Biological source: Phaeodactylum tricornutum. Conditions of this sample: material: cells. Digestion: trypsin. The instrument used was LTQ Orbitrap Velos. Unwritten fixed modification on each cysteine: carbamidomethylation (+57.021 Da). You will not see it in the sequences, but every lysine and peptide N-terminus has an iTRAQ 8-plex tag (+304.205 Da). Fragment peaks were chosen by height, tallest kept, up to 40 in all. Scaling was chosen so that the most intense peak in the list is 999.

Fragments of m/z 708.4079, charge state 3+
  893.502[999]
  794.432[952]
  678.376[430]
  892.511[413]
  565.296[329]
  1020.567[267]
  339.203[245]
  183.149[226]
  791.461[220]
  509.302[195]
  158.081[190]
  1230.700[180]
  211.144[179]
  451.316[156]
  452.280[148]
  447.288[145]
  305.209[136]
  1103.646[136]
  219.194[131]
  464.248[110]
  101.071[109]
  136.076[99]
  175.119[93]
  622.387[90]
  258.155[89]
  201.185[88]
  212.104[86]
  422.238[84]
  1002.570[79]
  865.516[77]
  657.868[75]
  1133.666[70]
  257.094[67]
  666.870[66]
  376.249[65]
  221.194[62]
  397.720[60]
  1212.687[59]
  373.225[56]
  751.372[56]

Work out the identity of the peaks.
y1+	175.119
y4+	464.248
y5+	565.296
y6+	678.376
y7+	791.461
y8+	892.511
y9+	1020.567
y10+	1133.666
y11+	1230.700
b1+	452.280
b2+	509.302
b3+	622.387
b5+	794.432
b6+	893.502
b8+	1103.646
y2-H2O+	258.155
y9-H2O+	1002.570
y11-H2O+	1212.687
int PL-CO	183.149
int PL	211.144
int PLQ	339.203
imm Q	101.071

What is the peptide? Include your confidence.
FGIGDVPLQTLLTTSTR
Estimated confidence: 0.99

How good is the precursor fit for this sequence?
Error +3.7 ppm vs. calculated m/z 708.4053.

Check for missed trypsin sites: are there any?
No missed sites.

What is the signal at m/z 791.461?
It is y7+ at m/z 791.461: the last 7 residues (LLTTSTR), charge 1+.